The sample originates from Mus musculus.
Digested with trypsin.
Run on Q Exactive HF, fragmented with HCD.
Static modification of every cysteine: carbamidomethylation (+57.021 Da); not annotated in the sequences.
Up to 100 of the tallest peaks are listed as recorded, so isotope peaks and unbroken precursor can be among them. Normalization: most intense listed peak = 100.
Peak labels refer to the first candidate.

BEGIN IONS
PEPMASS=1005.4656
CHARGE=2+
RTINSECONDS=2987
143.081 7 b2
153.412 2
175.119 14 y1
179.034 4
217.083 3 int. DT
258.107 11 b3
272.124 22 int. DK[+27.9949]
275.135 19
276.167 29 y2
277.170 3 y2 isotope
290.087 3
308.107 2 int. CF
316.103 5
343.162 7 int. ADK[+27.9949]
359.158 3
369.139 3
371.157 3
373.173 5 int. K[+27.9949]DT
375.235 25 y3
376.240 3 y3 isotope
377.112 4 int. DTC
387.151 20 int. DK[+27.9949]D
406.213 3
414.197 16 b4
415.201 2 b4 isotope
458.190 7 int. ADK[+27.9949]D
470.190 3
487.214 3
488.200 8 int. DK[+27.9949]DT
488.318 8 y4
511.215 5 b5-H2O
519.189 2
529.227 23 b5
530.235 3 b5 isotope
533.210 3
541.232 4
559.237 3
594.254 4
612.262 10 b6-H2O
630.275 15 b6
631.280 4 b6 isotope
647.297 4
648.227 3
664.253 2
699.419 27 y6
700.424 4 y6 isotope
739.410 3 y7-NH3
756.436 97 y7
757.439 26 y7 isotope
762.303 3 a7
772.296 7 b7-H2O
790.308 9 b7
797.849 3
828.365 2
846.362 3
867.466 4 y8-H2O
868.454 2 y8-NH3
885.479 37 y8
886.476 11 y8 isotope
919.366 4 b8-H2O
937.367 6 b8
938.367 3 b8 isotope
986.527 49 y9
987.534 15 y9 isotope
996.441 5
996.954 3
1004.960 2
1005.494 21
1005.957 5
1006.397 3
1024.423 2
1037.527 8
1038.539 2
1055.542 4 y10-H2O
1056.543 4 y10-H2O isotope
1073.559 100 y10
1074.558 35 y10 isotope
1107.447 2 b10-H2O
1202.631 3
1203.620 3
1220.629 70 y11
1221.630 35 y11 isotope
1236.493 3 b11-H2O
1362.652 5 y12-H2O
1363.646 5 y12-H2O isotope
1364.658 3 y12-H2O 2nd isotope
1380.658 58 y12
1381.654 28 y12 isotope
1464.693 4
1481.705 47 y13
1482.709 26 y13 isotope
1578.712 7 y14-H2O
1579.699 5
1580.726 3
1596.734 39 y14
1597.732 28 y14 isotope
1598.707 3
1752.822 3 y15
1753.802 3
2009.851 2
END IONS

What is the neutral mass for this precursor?
With 1.00728 as the proton mass, (m/z − 1.00728) × 2 = 2008.917 Da.

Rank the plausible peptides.
1. AADK[+27.9949]DTCFSTEGPNLVTR (confidence 90%)

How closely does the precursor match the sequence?
The theoretical m/z is 1005.4653, which gives an error of +0.3 ppm.

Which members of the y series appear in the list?
y1, y2, y3, y4, y6, y7, y8, y9, y10, y11, y12, y13, y14 and y15.